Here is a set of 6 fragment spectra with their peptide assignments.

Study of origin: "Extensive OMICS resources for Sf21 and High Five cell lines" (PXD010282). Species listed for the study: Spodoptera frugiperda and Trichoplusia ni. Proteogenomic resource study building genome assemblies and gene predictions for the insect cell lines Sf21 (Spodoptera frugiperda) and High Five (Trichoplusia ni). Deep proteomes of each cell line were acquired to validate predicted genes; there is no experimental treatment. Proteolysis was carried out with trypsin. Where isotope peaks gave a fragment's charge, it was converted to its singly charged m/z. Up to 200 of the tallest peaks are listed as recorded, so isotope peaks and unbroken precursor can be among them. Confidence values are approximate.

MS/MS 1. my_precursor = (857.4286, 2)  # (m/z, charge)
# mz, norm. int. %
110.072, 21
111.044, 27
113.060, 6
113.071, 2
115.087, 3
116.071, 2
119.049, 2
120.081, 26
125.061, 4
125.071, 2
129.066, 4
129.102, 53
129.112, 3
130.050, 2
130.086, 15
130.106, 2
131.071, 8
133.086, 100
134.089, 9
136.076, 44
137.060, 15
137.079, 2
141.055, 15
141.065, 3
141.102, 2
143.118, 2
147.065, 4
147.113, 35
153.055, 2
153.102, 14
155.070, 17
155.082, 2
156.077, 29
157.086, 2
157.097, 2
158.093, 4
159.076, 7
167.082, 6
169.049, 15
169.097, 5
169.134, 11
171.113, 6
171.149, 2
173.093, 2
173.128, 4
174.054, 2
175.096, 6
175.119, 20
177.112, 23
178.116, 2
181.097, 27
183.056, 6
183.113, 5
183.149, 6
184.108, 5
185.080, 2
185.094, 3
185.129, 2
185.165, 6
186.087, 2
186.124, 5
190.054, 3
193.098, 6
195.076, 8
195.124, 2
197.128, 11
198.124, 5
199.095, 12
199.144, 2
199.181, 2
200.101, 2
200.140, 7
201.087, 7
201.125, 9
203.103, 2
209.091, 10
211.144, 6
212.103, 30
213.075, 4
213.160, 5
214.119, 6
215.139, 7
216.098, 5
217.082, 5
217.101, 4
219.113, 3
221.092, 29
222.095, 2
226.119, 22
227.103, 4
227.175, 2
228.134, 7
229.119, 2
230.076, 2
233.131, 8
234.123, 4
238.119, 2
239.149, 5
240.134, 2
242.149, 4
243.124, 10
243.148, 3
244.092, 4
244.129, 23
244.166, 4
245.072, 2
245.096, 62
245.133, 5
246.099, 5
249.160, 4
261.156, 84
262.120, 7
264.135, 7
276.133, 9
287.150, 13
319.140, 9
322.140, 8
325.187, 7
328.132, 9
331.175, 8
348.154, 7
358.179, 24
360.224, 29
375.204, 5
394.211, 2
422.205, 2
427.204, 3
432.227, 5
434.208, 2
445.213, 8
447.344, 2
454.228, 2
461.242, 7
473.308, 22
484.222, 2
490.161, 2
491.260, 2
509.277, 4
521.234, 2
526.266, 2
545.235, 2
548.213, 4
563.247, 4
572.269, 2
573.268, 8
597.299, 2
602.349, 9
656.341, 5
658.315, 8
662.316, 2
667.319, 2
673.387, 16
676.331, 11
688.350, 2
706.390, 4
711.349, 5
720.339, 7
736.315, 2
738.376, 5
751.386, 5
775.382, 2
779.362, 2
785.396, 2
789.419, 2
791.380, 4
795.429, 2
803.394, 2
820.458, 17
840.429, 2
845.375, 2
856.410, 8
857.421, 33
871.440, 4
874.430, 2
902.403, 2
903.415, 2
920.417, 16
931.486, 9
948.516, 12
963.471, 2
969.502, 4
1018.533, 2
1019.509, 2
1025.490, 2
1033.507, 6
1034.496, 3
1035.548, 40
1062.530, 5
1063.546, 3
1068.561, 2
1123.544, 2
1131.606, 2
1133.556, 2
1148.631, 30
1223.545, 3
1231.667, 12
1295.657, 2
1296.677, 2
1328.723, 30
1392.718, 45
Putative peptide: YGTPM[+15.9949]LSQFAELVNK
Est. probability: 0.99
Elemental formula: C77H120N18O24S
Bond coverage: 13 of 14
Observed mass: 1712.843 Da
Interpreted peaks:
m/z 120.081: immonium F
m/z 129.102: y1-H2O
m/z 130.086: y1-NH3
m/z 136.076: immonium Y
m/z 137.079: immonium Y iso1
m/z 147.113: y1
m/z 193.098: a2
m/z 221.092: b2
m/z 222.095: b2 iso1
m/z 244.129: y2-NH3
m/z 261.156: y2
m/z 322.140: b3
m/z 348.154: FAE internal
m/z 358.179: PM[+15.9949]L internal
m/z 360.224: y3
m/z 445.213: PM[+15.9949]LS internal
m/z 461.242: FAEL internal
m/z 473.308: y4
m/z 509.277: y9-H2O++
m/z 548.213: b5-H2O
m/z 573.268: PM[+15.9949]LSQ internal
m/z 602.349: y5
m/z 673.387: y6
m/z 688.350: y12-NH3++
m/z 720.339: PM[+15.9949]LSQF internal
m/z 738.376: y13-H2O++
m/z 820.458: y7
m/z 931.486: y8-NH3
m/z 948.516: y8
m/z 1035.548: y9
m/z 1131.606: y10-NH3
m/z 1148.631: y10
m/z 1223.545: b11-H2O
m/z 1231.667: y11-CH4SO
m/z 1295.657: y11
m/z 1328.723: y12-CH4SO
m/z 1392.718: y12

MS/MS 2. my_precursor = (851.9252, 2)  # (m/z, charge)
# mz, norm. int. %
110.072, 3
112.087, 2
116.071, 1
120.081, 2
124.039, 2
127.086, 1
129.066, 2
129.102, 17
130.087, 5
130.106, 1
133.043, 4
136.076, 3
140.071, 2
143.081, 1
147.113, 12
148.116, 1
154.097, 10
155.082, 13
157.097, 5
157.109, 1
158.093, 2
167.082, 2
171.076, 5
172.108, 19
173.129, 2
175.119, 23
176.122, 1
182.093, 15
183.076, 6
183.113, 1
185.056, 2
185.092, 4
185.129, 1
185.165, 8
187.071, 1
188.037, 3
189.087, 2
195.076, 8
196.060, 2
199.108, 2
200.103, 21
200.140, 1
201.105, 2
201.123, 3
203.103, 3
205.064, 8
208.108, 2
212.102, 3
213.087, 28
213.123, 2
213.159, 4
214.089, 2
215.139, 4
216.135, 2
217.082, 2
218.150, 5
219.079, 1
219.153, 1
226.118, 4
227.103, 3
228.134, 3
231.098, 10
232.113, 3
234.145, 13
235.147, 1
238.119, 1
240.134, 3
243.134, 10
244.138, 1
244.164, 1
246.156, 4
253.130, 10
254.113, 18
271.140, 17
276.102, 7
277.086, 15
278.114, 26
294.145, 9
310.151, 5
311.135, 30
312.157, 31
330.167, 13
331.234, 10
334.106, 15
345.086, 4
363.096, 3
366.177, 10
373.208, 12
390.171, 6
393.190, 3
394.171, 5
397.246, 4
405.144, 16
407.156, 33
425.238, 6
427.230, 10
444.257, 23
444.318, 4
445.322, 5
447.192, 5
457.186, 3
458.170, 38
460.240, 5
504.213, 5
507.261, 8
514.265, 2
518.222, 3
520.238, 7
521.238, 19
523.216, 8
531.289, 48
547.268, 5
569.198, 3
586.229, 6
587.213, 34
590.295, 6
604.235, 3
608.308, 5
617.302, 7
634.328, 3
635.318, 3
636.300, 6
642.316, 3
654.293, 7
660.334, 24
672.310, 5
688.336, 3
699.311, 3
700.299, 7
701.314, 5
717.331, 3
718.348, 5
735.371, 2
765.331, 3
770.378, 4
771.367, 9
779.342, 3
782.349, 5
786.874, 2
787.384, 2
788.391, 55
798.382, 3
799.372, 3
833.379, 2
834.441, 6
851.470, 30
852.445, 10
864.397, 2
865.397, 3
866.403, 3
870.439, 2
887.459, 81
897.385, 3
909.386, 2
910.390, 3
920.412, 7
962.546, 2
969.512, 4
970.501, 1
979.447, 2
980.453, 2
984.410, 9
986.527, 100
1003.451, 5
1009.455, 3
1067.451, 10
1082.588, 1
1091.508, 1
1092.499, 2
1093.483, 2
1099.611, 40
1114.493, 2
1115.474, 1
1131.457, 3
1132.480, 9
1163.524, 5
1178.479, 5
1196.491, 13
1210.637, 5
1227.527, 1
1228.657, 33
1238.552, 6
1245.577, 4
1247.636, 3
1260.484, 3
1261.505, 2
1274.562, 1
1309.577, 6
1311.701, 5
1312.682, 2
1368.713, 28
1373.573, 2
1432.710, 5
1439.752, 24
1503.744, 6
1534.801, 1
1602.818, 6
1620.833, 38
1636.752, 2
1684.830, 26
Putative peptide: QAAGM[+15.9949]EIVVQESPTAR
Est. probability: 0.99
Elemental formula: C70H119N21O26S
Bond coverage: 12 of 15
Observed mass: 1701.836 Da
Interpreted peaks:
m/z 112.087: immonium R-NH3
m/z 129.066: AG internal
m/z 143.081: AA internal
m/z 157.097: SP-CO internal
m/z 157.109: y1-H2O
m/z 158.093: y1-NH3
m/z 167.082: SP-H2O internal
m/z 172.108: a2
m/z 175.119: y1
m/z 176.122: y1 iso1
m/z 182.093: b2-H2O
m/z 183.076: b2-NH3
m/z 185.092: SP internal
m/z 185.165: IV-CO internal
m/z 189.087: ES-CO internal
m/z 199.108: PT internal
m/z 200.103: b2
m/z 200.140: VQ-CO internal
m/z 201.105: b2 iso1
m/z 205.064: GM[+15.9949] internal
m/z 213.159: IV internal
m/z 215.139: EI-CO internal
m/z 217.082: ES internal
m/z 228.134: VQ internal
m/z 243.134: EI internal
m/z 244.138: EI internal iso1
m/z 246.156: y2
m/z 253.130: b3-H2O
m/z 254.113: b3-NH3
m/z 271.140: b3
m/z 276.102: AGM[+15.9949] internal
m/z 277.086: M[+15.9949]E internal
m/z 310.151: b4-H2O
m/z 311.135: b4-NH3
m/z 334.106: GM[+15.9949]E internal
m/z 390.171: M[+15.9949]EI internal
m/z 405.144: AGM[+15.9949]E internal
m/z 427.230: y4-NH3
m/z 444.257: y4
m/z 447.192: GM[+15.9949]EI internal
m/z 457.186: b5-H2O
m/z 458.170: b5-NH3
m/z 514.265: y5-NH3
m/z 531.289: y5
m/z 586.229: b6-H2O
m/z 587.213: b6-NH3
m/z 604.235: b6
m/z 642.316: y6-H2O
m/z 660.334: y6
m/z 699.311: b7-H2O
m/z 700.299: b7-NH3
m/z 717.331: b7
m/z 770.378: y7-H2O
m/z 771.367: y7-NH3
m/z 788.391: y7
m/z 798.382: b8-H2O
m/z 799.372: b8-NH3
m/z 870.439: y8-NH3
m/z 887.459: y8
m/z 986.527: y9
m/z 1082.588: y10-NH3
m/z 1099.611: y10
m/z 1210.637: y11-H2O
m/z 1228.657: y11
m/z 1368.713: y13-CH4SO
m/z 1432.710: y13
m/z 1439.752: y14-CH4SO
m/z 1503.744: y14

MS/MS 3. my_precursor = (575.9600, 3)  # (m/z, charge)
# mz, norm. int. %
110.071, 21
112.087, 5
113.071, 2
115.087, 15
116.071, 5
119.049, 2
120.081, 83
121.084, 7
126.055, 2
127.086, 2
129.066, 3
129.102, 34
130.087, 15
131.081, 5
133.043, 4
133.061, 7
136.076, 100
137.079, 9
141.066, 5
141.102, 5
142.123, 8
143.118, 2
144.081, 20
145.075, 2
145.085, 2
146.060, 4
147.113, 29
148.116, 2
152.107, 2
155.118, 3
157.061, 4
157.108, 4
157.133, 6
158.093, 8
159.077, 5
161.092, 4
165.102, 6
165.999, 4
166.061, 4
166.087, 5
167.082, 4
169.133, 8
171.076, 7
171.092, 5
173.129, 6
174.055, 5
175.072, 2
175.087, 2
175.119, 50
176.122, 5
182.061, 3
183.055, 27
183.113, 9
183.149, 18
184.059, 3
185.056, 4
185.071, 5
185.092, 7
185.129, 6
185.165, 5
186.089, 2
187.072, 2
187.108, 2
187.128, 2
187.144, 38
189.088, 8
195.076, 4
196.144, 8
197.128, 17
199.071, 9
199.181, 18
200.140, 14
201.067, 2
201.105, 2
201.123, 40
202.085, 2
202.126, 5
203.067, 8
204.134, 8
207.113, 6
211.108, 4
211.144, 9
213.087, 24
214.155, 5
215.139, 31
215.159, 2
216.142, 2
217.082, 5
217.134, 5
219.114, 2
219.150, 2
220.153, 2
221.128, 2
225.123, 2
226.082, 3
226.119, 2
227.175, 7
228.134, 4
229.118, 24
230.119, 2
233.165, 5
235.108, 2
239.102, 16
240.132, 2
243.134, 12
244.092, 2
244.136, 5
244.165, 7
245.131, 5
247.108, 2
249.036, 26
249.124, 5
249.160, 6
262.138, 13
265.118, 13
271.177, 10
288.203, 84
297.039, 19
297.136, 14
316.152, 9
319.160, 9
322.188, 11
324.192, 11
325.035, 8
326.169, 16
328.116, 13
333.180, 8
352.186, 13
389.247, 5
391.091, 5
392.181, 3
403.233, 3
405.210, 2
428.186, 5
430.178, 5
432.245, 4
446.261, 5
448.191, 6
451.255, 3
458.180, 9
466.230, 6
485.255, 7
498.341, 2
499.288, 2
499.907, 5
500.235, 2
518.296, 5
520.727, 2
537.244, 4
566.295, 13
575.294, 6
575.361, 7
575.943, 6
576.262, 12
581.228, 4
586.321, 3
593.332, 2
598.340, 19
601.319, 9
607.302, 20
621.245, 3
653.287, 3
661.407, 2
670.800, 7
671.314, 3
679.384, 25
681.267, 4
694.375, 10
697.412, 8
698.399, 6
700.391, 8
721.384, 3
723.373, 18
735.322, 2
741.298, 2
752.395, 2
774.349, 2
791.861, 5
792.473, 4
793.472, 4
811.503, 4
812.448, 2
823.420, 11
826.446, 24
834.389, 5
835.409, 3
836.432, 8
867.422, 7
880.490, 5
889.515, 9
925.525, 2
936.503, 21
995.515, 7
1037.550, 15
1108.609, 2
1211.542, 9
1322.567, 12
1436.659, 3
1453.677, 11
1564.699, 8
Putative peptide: KYEPDLLDSFETLR
Est. probability: 0.90
Elemental formula: C78H120N18O26
Bond coverage: 7 of 13
Observed mass: 1724.858 Da
Interpreted peaks:
m/z 112.087: immonium R-NH3
m/z 120.081: immonium F
m/z 121.084: immonium F iso1
m/z 136.076: immonium Y
m/z 137.079: immonium Y iso1
m/z 157.108: y1-H2O
m/z 158.093: y1-NH3
m/z 175.119: y1
m/z 176.122: y1 iso1
m/z 211.108: b3++
m/z 271.177: y2-NH3
m/z 288.203: y2
m/z 316.152: LDS internal
m/z 326.169: PDL internal
m/z 389.247: y3
m/z 518.296: y4
m/z 752.395: y6
m/z 867.422: y7

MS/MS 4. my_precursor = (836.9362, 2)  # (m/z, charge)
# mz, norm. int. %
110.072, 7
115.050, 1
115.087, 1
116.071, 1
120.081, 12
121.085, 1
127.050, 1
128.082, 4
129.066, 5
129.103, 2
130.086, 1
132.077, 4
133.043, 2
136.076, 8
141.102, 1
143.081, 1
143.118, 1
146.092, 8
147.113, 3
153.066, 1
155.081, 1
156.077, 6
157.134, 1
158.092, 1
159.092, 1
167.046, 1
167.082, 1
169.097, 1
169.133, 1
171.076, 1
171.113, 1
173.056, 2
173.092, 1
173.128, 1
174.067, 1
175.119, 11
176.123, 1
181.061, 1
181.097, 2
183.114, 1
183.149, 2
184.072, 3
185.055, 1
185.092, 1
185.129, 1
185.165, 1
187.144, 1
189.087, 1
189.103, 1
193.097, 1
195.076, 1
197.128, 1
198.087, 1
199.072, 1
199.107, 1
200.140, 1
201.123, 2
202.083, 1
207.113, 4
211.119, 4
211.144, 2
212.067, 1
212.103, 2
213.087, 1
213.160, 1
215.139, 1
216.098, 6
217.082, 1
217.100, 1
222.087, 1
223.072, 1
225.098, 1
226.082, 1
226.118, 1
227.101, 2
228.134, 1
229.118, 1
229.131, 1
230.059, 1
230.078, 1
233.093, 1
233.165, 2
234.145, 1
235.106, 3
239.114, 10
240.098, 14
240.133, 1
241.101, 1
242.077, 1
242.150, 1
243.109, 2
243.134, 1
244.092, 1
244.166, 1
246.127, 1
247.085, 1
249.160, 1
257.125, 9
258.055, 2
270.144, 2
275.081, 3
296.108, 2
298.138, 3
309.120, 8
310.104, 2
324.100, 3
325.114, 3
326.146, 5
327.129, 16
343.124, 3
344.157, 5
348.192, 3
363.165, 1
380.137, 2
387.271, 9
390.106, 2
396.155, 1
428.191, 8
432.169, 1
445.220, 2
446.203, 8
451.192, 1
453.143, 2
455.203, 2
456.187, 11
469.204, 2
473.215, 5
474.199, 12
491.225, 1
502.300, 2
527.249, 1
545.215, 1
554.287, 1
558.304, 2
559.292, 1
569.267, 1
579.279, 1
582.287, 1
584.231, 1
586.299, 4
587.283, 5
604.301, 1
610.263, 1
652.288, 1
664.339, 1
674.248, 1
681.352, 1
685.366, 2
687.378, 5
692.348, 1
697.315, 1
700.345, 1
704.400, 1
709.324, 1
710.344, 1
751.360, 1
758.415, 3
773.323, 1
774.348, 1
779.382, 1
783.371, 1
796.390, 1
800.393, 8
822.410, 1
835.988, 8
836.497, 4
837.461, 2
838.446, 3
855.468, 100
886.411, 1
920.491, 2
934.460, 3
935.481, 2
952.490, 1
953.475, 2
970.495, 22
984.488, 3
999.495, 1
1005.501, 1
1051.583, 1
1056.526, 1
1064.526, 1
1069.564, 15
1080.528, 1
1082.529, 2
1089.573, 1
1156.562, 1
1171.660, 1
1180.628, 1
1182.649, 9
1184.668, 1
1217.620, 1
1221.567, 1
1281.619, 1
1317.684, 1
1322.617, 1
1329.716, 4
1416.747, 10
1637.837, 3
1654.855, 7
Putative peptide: QQSFLVDPAGQDLVR
Est. probability: 0.99
Elemental formula: C73H117N21O24
Bond coverage: 11 of 14
Observed mass: 1671.858 Da
Interpreted peaks:
m/z 120.081: immonium F
m/z 121.085: immonium F iso1
m/z 129.066: AG internal
m/z 141.102: PA-CO internal
m/z 158.092: y1-NH3
m/z 169.097: PA internal
m/z 175.119: y1
m/z 176.123: y1 iso1
m/z 185.092: DP-CO internal
m/z 185.165: LV-CO internal
m/z 198.087: QS-H2O internal
m/z 201.123: DL-CO internal
m/z 207.113: SF-CO internal
m/z 213.087: DP internal
m/z 213.160: LV internal
m/z 216.098: QS internal
m/z 217.100: QS internal iso1
m/z 226.118: PAG internal
m/z 229.118: DL internal
m/z 229.131: a2
m/z 235.106: SF internal
m/z 239.114: b2-H2O
m/z 240.098: b2-NH3
m/z 241.101: b2-NH3 iso1
m/z 244.092: QD internal
m/z 257.125: b2
m/z 326.146: b3-H2O
m/z 327.129: b3-NH3
m/z 344.157: b3
m/z 348.192: SFL internal
m/z 363.165: QSF internal
m/z 387.271: y3
m/z 469.204: PAGQD internal
m/z 473.215: b4-H2O
m/z 474.199: b4-NH3
m/z 491.225: b4
m/z 502.300: y4
m/z 582.287: PAGQDL internal
m/z 586.299: b5-H2O
m/z 587.283: b5-NH3
m/z 685.366: b6-H2O
m/z 687.378: y6
m/z 758.415: y7
m/z 800.393: b7-H2O
m/z 855.468: y8
m/z 952.490: y9-H2O
m/z 953.475: y9-NH3
m/z 970.495: y9
m/z 1069.564: y10
m/z 1182.649: y11
m/z 1329.716: y12
m/z 1416.747: y13

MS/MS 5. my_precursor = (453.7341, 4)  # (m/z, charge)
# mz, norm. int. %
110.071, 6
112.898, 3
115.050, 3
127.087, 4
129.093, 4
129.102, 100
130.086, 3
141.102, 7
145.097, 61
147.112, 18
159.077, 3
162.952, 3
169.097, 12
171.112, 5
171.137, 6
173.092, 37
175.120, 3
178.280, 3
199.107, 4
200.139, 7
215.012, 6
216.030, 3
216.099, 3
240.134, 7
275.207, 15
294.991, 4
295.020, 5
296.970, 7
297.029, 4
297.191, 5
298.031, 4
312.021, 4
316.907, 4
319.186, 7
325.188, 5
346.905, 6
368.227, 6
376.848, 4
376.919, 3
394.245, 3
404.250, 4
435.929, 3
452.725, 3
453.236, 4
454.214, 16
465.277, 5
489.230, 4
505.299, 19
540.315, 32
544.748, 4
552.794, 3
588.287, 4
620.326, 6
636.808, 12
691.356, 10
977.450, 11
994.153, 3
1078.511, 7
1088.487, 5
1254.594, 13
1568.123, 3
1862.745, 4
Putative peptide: TAAKPAPPTGGGDADTEKK
Est. probability: 0.99
Elemental formula: C76H126N22O29
Bond coverage: 11 of 18
Observed mass: 1810.907 Da
Interpreted peaks:
m/z 115.050: GG internal
m/z 129.102: y1-H2O
m/z 130.086: y1-NH3
m/z 141.102: PA-CO internal
m/z 145.097: a2
m/z 147.112: y1
m/z 159.077: TG internal
m/z 169.097: PA internal
m/z 171.112: PT-CO internal
m/z 173.092: b2
m/z 199.107: PT internal
m/z 200.139: AK internal
m/z 216.099: TGG internal
m/z 275.207: y2
m/z 297.191: AKP internal
m/z 319.186: b7++
m/z 368.227: AAKP internal
m/z 394.245: KPAP internal
m/z 404.250: y3
m/z 489.230: y10++
m/z 505.299: y4
m/z 540.315: b6
m/z 588.287: y12++
m/z 620.326: y5
m/z 636.808: y13++
m/z 691.356: y6
m/z 977.450: y10
m/z 1078.511: y11
m/z 1254.594: y13-H2O

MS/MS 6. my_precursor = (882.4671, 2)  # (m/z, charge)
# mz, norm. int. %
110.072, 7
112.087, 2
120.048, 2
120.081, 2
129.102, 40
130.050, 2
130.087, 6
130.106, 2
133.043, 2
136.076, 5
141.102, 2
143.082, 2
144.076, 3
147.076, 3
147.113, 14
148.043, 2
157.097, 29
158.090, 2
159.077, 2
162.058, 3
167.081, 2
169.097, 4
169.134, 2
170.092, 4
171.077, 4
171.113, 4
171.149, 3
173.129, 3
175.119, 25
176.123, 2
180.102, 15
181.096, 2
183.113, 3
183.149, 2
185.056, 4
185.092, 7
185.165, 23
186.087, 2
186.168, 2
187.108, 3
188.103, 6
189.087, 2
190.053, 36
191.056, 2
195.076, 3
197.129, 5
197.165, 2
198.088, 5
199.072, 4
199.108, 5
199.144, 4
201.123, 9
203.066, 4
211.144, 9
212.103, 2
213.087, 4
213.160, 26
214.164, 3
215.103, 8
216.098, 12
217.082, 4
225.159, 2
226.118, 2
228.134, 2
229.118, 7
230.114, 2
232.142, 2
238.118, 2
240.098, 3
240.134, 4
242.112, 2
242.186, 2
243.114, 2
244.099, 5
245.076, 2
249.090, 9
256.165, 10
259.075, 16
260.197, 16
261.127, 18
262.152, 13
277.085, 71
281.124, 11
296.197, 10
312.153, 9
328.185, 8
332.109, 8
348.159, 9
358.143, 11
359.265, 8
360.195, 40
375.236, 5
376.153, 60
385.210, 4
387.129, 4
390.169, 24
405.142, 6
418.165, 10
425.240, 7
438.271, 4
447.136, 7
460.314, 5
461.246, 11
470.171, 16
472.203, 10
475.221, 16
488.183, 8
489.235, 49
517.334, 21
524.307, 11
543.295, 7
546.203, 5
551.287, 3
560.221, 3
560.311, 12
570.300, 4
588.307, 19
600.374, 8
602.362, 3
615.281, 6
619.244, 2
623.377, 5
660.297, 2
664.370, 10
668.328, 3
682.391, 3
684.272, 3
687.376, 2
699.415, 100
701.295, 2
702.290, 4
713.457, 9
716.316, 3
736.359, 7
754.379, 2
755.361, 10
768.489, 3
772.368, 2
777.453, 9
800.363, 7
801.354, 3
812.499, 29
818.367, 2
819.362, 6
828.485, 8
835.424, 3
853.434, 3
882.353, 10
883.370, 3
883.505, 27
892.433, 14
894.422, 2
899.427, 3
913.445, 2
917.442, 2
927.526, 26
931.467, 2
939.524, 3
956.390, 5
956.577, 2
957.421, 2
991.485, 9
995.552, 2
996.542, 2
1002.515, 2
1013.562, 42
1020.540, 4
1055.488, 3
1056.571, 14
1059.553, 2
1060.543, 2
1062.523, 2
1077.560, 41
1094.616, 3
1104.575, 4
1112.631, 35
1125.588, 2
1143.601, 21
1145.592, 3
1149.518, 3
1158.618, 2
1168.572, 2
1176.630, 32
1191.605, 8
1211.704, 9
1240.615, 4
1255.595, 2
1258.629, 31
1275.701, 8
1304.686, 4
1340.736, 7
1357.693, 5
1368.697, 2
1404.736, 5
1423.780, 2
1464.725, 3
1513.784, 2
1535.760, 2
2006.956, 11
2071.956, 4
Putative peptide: VLM[+15.9949]EVVGQDLM[+15.9949]GTVLK
Est. probability: 0.99
Elemental formula: C76H134N18O25S2
Bond coverage: 13 of 15
Observed mass: 1762.920 Da
Interpreted peaks:
m/z 129.102: y1-H2O
m/z 130.087: y1-NH3
m/z 130.106: y1-H2O iso1
m/z 147.113: y1
m/z 185.165: a2
m/z 186.168: a2 iso1
m/z 213.160: b2
m/z 214.164: b2 iso1
m/z 242.186: y2-H2O
m/z 256.165: VVG internal
m/z 260.197: y2
m/z 296.197: b3-CH4SO
m/z 328.185: EVV internal
m/z 358.143: M[+15.9949]EV-H2O internal
m/z 359.265: y3
m/z 360.195: b3
m/z 376.153: M[+15.9949]EV internal
m/z 385.210: EVVG internal
m/z 390.169: LM[+15.9949]E internal
m/z 425.240: b4-CH4SO
m/z 460.314: y4
m/z 461.246: a4
m/z 475.221: M[+15.9949]EVV internal
m/z 489.235: b4
m/z 517.334: y5
m/z 524.307: b5-CH4SO
m/z 560.311: a5
m/z 570.300: b5-H2O
m/z 588.307: b5
m/z 600.374: y6-CH4SO
m/z 623.377: b6-CH4SO
m/z 664.370: y6
m/z 687.376: b6
m/z 713.457: y7-CH4SO
m/z 777.453: y7
m/z 828.485: y8-CH4SO
m/z 1013.562: y10-CH4SO
m/z 1020.540: y9
m/z 1059.553: y10-H2O
m/z 1060.543: y10-NH3
m/z 1077.560: y10
m/z 1112.631: y11-CH4SO
m/z 1158.618: y11-H2O
m/z 1176.630: y11
m/z 1211.704: y12-CH4SO
m/z 1240.615: b12-CH4SO
m/z 1275.701: y12
m/z 1340.736: y13-CH4SO
m/z 1404.736: y13